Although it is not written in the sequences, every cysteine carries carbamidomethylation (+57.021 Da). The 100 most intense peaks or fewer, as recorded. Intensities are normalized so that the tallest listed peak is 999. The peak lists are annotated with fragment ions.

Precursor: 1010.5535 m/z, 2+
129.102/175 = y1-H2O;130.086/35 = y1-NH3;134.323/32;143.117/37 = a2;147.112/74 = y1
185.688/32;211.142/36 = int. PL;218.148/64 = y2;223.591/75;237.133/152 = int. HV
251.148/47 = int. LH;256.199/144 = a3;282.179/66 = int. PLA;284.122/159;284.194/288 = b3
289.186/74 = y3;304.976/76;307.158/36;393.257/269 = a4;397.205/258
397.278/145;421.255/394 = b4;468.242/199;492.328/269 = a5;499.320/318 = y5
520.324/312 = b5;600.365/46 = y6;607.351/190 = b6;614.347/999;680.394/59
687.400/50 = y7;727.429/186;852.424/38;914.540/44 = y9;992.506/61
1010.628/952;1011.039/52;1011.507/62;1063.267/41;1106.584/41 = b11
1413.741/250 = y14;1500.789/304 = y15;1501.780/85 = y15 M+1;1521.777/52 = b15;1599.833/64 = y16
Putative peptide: LGLHVSPSTVDQVSTPLAAK 0.99
PTMs: none | Formula: C89H150N24O29 | Calculated monoisotopic mass: 2019.1001 Da | Matched intensity: 53% | Backbone bonds with an ion: 11 of 19 | Measured neutral mass: 2019.092 Da | Residues whose order the peaks leave open: L1-L3, P7-D11, Q12-V13, P16-L17

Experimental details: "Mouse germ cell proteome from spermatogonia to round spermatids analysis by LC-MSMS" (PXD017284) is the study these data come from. Sample source (organism): Mus musculus. Experimental condition: material: male germ cells; fraction: fraction 4. The digestion used trypsin. These are HCD spectra acquired on Q Exactive HF.